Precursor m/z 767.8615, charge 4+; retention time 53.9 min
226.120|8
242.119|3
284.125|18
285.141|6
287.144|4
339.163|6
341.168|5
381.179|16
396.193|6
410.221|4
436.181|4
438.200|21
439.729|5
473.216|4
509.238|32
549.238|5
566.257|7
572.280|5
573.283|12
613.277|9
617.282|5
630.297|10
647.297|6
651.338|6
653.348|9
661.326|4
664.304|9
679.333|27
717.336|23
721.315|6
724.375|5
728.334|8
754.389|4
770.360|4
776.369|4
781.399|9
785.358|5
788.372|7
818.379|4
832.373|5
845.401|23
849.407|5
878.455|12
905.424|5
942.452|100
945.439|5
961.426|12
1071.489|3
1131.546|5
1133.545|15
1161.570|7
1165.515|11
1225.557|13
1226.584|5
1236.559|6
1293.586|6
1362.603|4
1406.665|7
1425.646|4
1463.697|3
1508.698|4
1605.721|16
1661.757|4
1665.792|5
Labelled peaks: y5 (573.28) | y5++ (287.14) | y6 +G (630.30) | y7 +S (717.34) | y8 +A (788.37) | y9 +G (845.40) | y10 +P (942.45) | y11 +E (1071.49) | y13 +PG (1225.56) | y13++ (613.28) | y16 +PGE (1508.70) | y17 +P (1605.72) | b8 (679.33) | b10 +P(+15.99)G (849.41) | b13 +PQG (1131.55) | b15 +FQ (1406.67) | b16 +G (1463.70) | y8-H2O (770.36) | b8-H2O (661.33) | int PQ (226.12) | int PGE (284.13) | int P(+15.99)GPP(+15.99) (381.18) | int P(+15.99)GPP(+15.99)G (438.20) | int P(+15.99)GPP(+15.99)GA (509.24)
Best match: GLP(+15.99)GPP(+15.99)GAP(+15.99)GPQGFQGPPGEPGEPGASGPMGP(+15.99)R
P(correct): 30%
Not ruled out: GLP(+15.99)GP(+15.99)PGAP(+15.99)GPQGFQGPPGEPGEPGASGPM(+15.99)GPR [5%]

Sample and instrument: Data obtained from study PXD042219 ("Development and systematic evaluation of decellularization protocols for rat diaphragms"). The biological source of the sample is Rattus norvegicus. Proteolysis: trypsin. For these measurements the instrument was impact II.